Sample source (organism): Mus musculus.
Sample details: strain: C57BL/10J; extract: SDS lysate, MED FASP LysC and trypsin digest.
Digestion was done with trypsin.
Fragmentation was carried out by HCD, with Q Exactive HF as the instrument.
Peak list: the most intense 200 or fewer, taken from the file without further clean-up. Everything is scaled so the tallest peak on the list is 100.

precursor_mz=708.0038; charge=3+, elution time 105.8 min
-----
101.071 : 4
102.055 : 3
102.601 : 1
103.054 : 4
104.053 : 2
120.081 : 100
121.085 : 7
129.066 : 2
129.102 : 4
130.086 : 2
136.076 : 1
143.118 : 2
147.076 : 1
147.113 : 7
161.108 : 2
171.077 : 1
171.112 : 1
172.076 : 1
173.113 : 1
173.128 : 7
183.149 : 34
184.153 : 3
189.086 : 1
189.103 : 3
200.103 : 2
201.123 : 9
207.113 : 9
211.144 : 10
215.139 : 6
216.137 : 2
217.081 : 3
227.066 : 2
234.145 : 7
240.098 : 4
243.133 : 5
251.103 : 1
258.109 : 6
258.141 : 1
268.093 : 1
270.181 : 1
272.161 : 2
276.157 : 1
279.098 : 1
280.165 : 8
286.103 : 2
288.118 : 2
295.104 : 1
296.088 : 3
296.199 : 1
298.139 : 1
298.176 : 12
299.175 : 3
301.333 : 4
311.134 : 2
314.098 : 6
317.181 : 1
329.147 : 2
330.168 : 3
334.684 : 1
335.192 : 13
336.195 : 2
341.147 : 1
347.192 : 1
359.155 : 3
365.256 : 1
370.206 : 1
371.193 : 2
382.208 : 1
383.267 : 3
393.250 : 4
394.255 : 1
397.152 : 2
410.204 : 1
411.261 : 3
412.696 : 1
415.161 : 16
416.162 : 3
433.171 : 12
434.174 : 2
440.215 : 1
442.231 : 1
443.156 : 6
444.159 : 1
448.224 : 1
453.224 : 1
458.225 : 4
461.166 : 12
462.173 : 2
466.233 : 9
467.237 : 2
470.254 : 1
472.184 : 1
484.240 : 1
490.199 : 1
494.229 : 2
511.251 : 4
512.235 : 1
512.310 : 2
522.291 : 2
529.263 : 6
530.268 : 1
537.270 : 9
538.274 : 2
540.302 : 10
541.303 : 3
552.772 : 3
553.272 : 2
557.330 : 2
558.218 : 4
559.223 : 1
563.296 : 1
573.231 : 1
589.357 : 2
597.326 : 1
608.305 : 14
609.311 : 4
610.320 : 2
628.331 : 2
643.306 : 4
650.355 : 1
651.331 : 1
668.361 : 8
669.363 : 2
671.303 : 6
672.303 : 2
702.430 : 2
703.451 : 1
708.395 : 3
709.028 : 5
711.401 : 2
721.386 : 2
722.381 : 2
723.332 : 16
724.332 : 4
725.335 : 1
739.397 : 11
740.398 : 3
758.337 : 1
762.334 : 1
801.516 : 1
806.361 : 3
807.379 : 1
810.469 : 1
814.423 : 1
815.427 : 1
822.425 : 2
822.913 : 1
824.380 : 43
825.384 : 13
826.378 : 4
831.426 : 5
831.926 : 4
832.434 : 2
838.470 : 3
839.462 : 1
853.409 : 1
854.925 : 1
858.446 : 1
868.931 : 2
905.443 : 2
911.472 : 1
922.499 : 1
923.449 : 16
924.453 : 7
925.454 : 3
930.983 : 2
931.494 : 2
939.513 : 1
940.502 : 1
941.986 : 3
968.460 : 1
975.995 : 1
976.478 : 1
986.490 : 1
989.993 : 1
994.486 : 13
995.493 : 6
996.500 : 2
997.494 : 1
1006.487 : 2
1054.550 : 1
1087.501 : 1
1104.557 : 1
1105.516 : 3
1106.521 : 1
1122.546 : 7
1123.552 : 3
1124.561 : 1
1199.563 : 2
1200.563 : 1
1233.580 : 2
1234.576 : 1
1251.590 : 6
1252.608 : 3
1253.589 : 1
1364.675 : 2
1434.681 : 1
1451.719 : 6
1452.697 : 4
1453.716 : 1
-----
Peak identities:
m/z 120.081: Imm-F
m/z 824.380: y8+
m/z 183.149: internal-PI-CO
m/z 723.332: y7+
m/z 923.449: y9+
m/z 608.305: y6+
m/z 994.486: y10+
m/z 825.384: y8+ isotope
m/z 335.192: y3+
m/z 461.166: b4+
m/z 433.171: a4+
m/z 298.176: internal-PIS
m/z 211.144: internal-PI
m/z 540.302: internal-PISLE
m/z 466.233: y4+
m/z 201.123: internal-IS
m/z 537.270: y5+
m/z 280.165: internal-PIS-H2O
m/z 668.361: internal-PISLEQ
m/z 173.128: internal-IS-CO
m/z 121.085: Imm-F isotope
m/z 234.145: y2+
m/z 924.453: y9+ isotope
m/z 147.113: y1+
m/z 1122.546: y11+
m/z 995.493: y10+ isotope
m/z 443.156: b4-H2O+
m/z 314.098: b3+
m/z 215.139: internal-LE-CO
m/z 1251.590: y12+
m/z 258.109: internal-EQ
m/z 671.303: b6+
m/z 243.133: internal-LE
m/z 831.426: y16++
m/z 129.102: y1-H2O+
m/z 831.926: y16++ isotope
m/z 558.218: b5+
m/z 609.311: y6+ isotope
m/z 724.332: y7+ isotope
m/z 240.098: internal-EQ-H2O
m/z 458.225: internal-SLEQ
m/z 101.071: Imm-Q
m/z 643.306: a6+
m/z 411.261: internal-PISL
m/z 330.168: internal-SLE
m/z 359.155: internal-TDAA
m/z 296.088: b3-H2O+
m/z 925.454: y9+ 2nd isotope
m/z 217.081: internal-TD
m/z 184.153: internal-PI-CO isotope
m/z 1105.516: y11-NH3+
m/z 102.055: Imm-E
m/z 552.772: y11-H2O++
m/z 1123.552: y11+ isotope
m/z 541.303: internal-PISLE isotope
m/z 669.363: internal-PISLEQ isotope
m/z 288.118: internal-TDA
m/z 434.174: a4+ isotope
m/z 311.134: internal-EQA-H2O
m/z 832.434: y16++ 2nd isotope
m/z 462.173: b4+ isotope
m/z 286.103: a3+
m/z 130.086: y1-NH3+
m/z 1199.563: b11+
m/z 143.118: internal-AV-CO
m/z 227.066: b2+
m/z 1364.675: y13+
m/z 538.274: y5+ isotope
m/z 610.320: y6+ 2nd isotope
m/z 905.443: y9-H2O+
m/z 329.147: internal-EQA
m/z 467.237: y4+ isotope
m/z 822.425: y16-H2O++
m/z 996.500: y10+ 2nd isotope
m/z 336.195: y3+ isotope
m/z 553.272: y11-H2O++ isotope
m/z 200.103: internal-QA
m/z 1233.580: y12-H2O+
m/z 216.137: y2-H2O+
m/z 672.303: b6+ isotope
m/z 371.193: internal-LEQ
m/z 272.161: internal-AVT
m/z 104.053: Imm-M
m/z 1106.521: y11-NH3+ isotope
m/z 559.223: b5+ isotope
m/z 171.077: internal-TS-H2O
m/z 976.478: y10-H2O+
m/z 171.112: internal-AV
m/z 1434.681: y14-NH3+
m/z 412.696: y8++
m/z 448.224: y4-H2O+
m/z 189.086: internal-TS
m/z 442.231: internal-LEQA
m/z 853.409: b8-H2O+
m/z 1124.561: y11+ 2nd isotope
m/z 444.159: b4-H2O+ isotope
m/z 758.337: b7+
m/z 317.181: y3-H2O+
m/z 822.913: y16-NH3++
m/z 1234.576: y12-H2O+ isotope
m/z 1200.563: b11+ isotope
m/z 725.335: y7+ 2nd isotope
m/z 453.224: y9-H2O++
Best match: [-17.0265]-QDSFPISLEQAVTDAAMTSK - 99%
Mods: cyclisation to pyroglutamate on the N-terminus
Precursor mass error: -1.9 ppm
Share of listed intensity explained: 75%
Stretches of unproven order: Q1-D2